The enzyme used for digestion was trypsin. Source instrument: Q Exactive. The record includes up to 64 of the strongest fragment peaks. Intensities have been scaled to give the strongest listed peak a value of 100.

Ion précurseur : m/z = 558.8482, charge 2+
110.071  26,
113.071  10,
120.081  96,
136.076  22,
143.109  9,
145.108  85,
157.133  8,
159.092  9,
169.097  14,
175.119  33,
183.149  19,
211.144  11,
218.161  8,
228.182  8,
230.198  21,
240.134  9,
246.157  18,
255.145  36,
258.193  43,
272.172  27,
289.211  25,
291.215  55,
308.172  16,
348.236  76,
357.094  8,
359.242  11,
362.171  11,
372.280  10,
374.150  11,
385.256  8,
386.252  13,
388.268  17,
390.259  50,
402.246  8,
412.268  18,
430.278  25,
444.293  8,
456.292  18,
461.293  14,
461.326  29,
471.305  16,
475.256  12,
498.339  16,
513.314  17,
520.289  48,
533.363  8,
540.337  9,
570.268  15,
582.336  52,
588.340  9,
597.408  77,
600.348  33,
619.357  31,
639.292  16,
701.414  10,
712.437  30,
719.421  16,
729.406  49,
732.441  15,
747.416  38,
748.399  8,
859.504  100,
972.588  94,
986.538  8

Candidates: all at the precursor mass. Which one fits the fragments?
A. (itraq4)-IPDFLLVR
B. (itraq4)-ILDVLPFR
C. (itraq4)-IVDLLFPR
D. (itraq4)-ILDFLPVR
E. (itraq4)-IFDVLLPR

E: (itraq4)-IFDVLLPR. b and y ions with a match: 3 for A, 3 for B, 4 for C, 3 for D and 11 for E.

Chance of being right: 0.99
Peak identities: 859.504 y(7), 120.081 immonium F, 145.108 cleaved tag, 597.408 y(5), 520.289 b(3), 258.193 b(1), 255.145 y(2)-NH3, 175.119 y(1), 619.357 b(4), 712.437 y(6), 272.172 y(2), 230.198 a(1), 498.339 y(4), 732.441 b(5), 475.256 internal-FDVL, 362.171 internal-FDV, 385.256 y(3)